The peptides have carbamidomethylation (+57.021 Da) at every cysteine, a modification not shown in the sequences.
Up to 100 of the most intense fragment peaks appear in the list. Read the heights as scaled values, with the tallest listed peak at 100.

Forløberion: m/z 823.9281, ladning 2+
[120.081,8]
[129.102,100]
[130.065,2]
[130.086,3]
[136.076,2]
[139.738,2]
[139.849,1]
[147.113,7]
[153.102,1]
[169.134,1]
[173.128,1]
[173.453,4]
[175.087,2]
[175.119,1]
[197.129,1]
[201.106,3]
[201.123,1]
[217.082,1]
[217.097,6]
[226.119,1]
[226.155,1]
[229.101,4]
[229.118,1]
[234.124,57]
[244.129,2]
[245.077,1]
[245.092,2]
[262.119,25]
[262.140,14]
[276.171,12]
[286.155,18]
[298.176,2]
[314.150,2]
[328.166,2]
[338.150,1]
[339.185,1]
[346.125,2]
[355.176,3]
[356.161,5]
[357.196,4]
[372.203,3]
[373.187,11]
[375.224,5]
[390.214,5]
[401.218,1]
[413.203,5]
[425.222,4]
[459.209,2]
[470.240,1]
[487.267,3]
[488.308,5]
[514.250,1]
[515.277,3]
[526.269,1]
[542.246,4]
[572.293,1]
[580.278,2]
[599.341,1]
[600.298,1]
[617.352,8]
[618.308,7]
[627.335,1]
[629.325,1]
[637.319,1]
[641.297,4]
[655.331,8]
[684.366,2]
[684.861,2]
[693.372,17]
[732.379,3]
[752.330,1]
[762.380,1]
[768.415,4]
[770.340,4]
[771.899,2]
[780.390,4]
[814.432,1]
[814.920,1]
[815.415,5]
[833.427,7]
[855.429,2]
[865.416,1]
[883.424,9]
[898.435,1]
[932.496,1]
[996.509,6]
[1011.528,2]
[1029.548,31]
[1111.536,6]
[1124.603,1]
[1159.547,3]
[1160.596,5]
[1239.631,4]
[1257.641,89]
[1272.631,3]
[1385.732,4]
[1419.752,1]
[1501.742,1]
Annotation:
* 120.081 = imm. F
* 129.102 = y1-H2O
* 130.086 = y1-NH3
* 147.113 = y1
* 169.134 = internal PV-CO
* 173.128 = internal VT-CO
* 197.129 = internal PV
* 201.106 = internal PM-CO
* 201.123 = internal VT
* 217.082 = internal TD
* 226.155 = internal KP
* 229.101 = internal PM
* 229.118 = internal ID
* 234.124 = a2
* 244.129 = y2-H2O
* 245.077 = internal DE
* 245.092 = b2-NH3
* 262.119 = b2
* 262.140 = y2
* 276.171 = internal FK
* 298.176 = internal PVT
* 346.125 = internal TDE
* 357.196 = internal KPM
* 372.203 = b3-H2O
* 373.187 = b3-NH3
* 375.224 = y3
* 390.214 = b3
* 413.203 = internal PVTD
* 425.222 = internal PMPV
* 459.209 = internal TDEL
* 470.240 = b4-NH3
* 487.267 = b4
* 488.308 = y4
* 515.277 = y9++
* 526.269 = internal PMPVT
* 542.246 = internal PVTDE
* 580.278 = b10++
* 599.341 = y5-H2O
* 600.298 = b5-H2O
* 617.352 = y5
* 618.308 = b5
* 629.325 = y11++
* 641.297 = internal PMPVTD
* 655.331 = internal PVTDEL
* 684.861 = y12-NH3++
* 732.379 = y6
* 814.432 = b7
* 814.920 = precursor-H2O++
* 815.415 = precursor-NH3++
* 833.427 = y7
* 932.496 = y8
* 1029.548 = y9
* 1159.547 = b10
* 1160.596 = y10
* 1239.631 = y11-H2O
* 1257.641 = y11
* 1272.631 = b11
Proposed peptide: NFKPMPVTDELIDK
Estimated confidence: 99%
Molecular formula: C74H119N17O23S; Matched intensity: 79%; Bond coverage: 12 of 13; Protein: D-lactate dehydrogenase (cytochrome) (SMUL_0787, A0AA86DYV9)

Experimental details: The study covers Sulfurospirillum multivorans and Sulfurospirillum cavolei NBRC 109482. Sample details: material: cells; extract: crude extract, short SDS gel cleanup. Digestion protease: trypsin. Precursors were fragmented using HCD; instrument: Orbitrap Fusion.